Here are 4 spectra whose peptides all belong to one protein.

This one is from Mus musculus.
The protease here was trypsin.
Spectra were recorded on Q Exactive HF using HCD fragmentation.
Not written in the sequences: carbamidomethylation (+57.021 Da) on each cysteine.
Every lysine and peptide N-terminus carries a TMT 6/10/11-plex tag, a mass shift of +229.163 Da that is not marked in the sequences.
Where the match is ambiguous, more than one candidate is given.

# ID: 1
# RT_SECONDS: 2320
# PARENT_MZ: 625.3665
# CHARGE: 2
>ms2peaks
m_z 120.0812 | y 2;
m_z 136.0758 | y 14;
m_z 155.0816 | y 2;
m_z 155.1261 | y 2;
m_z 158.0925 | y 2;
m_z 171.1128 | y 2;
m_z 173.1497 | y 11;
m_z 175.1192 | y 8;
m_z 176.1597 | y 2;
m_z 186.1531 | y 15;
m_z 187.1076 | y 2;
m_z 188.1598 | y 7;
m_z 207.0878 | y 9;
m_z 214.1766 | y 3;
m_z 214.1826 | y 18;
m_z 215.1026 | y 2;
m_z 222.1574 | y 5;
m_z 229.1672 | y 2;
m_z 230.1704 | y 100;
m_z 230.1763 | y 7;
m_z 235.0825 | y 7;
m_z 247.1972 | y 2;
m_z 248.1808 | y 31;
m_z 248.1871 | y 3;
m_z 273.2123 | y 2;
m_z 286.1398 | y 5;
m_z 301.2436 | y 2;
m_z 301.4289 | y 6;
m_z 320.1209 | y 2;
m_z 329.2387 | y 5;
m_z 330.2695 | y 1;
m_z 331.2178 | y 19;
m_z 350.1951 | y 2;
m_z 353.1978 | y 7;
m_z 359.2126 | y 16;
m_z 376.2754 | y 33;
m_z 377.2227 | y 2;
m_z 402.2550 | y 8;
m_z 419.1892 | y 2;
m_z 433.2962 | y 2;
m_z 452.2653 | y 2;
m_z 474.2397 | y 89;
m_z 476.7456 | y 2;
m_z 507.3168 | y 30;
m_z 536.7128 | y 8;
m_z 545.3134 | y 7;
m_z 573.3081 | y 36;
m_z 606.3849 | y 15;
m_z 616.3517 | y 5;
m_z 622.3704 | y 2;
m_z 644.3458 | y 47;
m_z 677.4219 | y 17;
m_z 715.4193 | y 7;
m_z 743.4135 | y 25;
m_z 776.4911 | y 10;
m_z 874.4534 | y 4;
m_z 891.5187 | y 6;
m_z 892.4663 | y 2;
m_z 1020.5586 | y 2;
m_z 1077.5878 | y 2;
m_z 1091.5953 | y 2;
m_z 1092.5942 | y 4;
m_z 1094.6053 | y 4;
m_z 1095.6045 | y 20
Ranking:
1. EDVAVMK (high, 99%)
Explained peaks: int. VA at 171.1128, int. DV-CO at 187.1076, int. DV at 215.1026, tag ion at 230.1704, int. DVA at 286.1398, a1 at 331.2178, b1 at 359.2126, y1 at 376.2754, b2 at 474.2397, y2 at 507.3168, a3 at 545.3134, b3 at 573.3081, y3 at 606.3849, a4 at 616.3517, b4 at 644.3458, y4 at 677.4219, a5 at 715.4193, b5 at 743.4135, y5 at 776.4911, b6 at 874.4534, y6 at 891.5187

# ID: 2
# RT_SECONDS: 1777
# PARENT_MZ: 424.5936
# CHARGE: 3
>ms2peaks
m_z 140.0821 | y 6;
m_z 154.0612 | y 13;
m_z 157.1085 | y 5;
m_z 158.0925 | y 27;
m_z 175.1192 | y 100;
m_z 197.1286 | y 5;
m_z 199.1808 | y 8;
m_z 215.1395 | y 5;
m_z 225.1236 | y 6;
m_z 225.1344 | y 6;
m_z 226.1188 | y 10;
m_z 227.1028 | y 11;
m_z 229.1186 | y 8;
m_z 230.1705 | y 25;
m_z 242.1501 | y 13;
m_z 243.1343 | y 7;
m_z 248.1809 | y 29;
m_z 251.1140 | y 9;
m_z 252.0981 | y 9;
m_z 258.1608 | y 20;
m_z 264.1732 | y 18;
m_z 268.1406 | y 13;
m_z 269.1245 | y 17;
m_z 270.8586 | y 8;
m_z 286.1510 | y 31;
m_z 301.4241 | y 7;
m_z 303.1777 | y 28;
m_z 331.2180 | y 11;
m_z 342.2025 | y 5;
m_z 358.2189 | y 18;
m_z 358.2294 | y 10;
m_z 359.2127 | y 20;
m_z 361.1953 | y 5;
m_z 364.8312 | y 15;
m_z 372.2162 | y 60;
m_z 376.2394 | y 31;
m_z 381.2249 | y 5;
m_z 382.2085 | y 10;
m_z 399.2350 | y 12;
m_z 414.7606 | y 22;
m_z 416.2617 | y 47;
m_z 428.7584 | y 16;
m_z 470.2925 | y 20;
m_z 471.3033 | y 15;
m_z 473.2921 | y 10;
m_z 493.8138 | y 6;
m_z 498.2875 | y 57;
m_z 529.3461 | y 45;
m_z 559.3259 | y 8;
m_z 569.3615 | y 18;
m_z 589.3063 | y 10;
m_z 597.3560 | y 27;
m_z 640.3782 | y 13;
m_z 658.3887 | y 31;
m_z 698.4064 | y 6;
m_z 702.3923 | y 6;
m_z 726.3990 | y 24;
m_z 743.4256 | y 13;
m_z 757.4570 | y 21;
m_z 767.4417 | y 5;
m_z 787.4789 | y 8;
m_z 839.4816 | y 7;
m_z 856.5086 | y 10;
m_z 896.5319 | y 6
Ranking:
1. ERVELLQR (high, 99%)
Explained peaks: y1-H2O at 157.1085, y1-NH3 at 158.0925, y1 at 175.1192, int. EL-CO at 215.1395, int. EL-H2O at 225.1236, int. VE at 229.1186, tag ion at 230.1705, int. LQ at 242.1501, int. EL at 243.1343, b2++ at 258.1608, y2-NH3 at 286.1510, y2 at 303.1777, a1 at 331.2180, int. VEL at 342.2025, b1 at 359.2127, b4++ at 372.2162, y3-NH3 at 399.2350, y3 at 416.2617, b5++ at 428.7584, b2-NH3 at 498.2875, y4 at 529.3461, b3-NH3 at 597.3560, y5-H2O at 640.3782, y5 at 658.3887, b4-NH3 at 726.3990, b4 at 743.4256, y6 at 757.4570, b5-NH3 at 839.4816, b5 at 856.5086, y7-NH3 at 896.5319

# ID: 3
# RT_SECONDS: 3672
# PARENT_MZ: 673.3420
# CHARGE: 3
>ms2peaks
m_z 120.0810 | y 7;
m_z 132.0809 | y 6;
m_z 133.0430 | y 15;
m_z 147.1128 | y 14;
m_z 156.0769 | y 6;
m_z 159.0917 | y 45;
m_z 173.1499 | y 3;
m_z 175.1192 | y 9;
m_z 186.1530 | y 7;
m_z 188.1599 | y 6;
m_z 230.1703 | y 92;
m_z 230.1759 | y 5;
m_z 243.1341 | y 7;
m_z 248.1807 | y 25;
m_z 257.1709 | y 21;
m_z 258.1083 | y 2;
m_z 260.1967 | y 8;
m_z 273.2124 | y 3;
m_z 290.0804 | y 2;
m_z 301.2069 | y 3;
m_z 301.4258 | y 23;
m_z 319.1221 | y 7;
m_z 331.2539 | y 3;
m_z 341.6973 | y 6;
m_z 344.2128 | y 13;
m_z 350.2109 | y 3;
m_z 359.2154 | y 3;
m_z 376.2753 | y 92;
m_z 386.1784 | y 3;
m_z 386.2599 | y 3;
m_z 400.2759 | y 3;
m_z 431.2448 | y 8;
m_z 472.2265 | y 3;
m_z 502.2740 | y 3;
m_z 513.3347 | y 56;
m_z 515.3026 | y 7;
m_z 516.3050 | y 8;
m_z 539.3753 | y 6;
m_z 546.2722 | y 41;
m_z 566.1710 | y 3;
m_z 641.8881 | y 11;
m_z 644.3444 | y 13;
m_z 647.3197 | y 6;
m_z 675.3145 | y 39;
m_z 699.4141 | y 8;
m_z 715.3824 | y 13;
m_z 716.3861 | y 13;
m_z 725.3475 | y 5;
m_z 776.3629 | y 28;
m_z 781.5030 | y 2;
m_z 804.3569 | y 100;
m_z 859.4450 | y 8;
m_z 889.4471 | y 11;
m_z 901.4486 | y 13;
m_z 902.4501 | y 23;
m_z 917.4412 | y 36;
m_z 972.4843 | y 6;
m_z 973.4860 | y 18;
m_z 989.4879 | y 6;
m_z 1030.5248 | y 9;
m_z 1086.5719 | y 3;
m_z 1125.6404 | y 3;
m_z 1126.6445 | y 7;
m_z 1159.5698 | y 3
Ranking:
1. NSDEEILECWHK (high, 99%)
Explained peaks: immonium C(cam) at 133.0430, immonium W at 159.0917, tag ion at 230.1703, int. EI at 243.1341, y2++ at 257.1709, int. EC at 290.0804, y3-NH3++ at 341.6973, b1 at 344.2128, y3++ at 350.2109, y1 at 376.2753, b2 at 431.2448, y2 at 513.3347, b3 at 546.2722, a4 at 647.3197, b4 at 675.3145, y3 at 699.4141, a5 at 776.3629, b5 at 804.3569, y4 at 859.4450, a6 at 889.4471, b6 at 917.4412, b7 at 1030.5248, b8 at 1159.5698

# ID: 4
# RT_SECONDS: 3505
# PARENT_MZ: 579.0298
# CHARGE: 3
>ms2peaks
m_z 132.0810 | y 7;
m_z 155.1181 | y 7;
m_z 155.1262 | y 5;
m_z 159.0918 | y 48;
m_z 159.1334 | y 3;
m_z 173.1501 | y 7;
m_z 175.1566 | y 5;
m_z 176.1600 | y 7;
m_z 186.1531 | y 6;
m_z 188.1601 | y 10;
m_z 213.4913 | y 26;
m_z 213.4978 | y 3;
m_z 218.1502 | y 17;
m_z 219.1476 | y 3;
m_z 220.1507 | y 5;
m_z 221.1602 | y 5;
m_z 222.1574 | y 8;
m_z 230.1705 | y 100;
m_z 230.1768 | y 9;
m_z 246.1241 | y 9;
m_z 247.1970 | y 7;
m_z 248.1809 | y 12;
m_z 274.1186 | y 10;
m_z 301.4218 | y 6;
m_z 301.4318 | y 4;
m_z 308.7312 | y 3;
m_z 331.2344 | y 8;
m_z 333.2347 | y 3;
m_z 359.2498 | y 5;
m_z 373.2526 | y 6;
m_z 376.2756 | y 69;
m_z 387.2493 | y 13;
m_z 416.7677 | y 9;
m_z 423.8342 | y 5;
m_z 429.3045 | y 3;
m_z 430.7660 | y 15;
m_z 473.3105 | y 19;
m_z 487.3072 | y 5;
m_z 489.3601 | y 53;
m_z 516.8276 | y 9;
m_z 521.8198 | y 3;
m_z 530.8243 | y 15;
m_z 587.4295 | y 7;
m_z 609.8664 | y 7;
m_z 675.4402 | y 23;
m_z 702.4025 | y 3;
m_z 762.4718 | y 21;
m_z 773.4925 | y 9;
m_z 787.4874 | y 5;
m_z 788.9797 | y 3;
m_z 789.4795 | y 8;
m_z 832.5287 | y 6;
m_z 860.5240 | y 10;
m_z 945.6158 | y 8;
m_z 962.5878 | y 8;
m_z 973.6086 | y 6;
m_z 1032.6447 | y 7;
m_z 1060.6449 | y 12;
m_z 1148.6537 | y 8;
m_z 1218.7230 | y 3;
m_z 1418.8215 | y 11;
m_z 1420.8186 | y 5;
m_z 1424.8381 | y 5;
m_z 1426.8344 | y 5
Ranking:
1. KGESLSWLK (high, 99%)
Explained peaks: immonium W at 159.0918, tag ion at 230.1705, int. SW-CO at 246.1241, int. SW at 274.1186, y1-NH3 at 359.2498, y1 at 376.2756, b3++ at 387.2493, b4++ at 430.7660, b5++ at 487.3072, y2 at 489.3601, b6-H2O++ at 521.8198, b6++ at 530.8243, b1 at 587.4295, y3 at 675.4402, y4 at 762.4718, b3 at 773.4925, a4 at 832.5287, b4 at 860.5240, a5 at 945.6158, y6 at 962.5878, b5 at 973.6086, a6 at 1032.6447, b6 at 1060.6449, y8 at 1148.6537

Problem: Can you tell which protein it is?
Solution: Nesprin-1 (Syne1, Q6ZWR6).